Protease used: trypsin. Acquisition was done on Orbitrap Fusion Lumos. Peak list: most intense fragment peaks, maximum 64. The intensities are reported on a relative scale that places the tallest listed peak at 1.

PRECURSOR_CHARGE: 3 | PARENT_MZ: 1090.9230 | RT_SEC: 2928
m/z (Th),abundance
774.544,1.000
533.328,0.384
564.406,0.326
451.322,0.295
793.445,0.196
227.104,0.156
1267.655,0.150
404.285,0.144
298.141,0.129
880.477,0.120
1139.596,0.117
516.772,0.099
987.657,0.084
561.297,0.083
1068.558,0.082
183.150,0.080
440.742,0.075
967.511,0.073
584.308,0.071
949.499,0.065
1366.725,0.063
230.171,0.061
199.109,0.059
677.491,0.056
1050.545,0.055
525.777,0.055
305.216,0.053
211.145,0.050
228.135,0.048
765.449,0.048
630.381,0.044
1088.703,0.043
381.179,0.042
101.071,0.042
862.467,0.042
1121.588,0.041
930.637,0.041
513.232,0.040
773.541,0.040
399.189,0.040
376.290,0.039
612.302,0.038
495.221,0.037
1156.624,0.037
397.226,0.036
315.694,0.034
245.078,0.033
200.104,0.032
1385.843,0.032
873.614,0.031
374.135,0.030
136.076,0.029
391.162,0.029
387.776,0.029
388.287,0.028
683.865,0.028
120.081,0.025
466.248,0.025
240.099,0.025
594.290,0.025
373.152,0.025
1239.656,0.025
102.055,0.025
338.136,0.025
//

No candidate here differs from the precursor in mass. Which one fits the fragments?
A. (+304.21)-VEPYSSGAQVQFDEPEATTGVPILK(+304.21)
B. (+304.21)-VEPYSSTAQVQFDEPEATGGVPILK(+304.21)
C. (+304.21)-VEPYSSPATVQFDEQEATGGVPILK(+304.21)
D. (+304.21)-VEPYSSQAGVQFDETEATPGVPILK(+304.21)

B. Ion types: b and y; matched: 14 for A, 21 for B, 17 for C and 14 for D.

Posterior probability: 99%
Annotation: 101.07 is imm Q, 102.06 is imm E, 120.08 is imm F, 136.08 is imm Y, 183.15 is internal-PI-28, 199.11 is internal-EP-28, 200.10 is internal-AQ, 211.15 is internal-PI, 227.10 is internal-EP, 228.14 is internal-QV, 245.08 is internal-DE, 298.14 is internal-PEA, 305.22 is cleaved tag, 338.14 is internal-YSS, 376.29 is a1, 387.78 is y4^2, 391.16 is internal-QFD, 399.19 is internal-PEAT, 404.29 is b1, 451.32 is y1, 513.23 is internal-PEATGG, 533.33 is b2, 564.41 is y2, 630.38 is b3, 677.49 is y3, 765.45 is a4, 774.54 is y4, 793.45 is b4, 862.47 is b5-18, 873.61 is y5, 880.48 is b5, 930.64 is y6, 949.50 is b6-18, 967.51 is b6, 987.66 is y7, 1050.55 is b7-18, 1068.56 is b7, 1088.70 is y8, 1121.59 is b8-18, 1139.60 is b8, 1239.66 is y21^2, 1267.66 is b9, 1366.73 is b10, 1385.84 is y11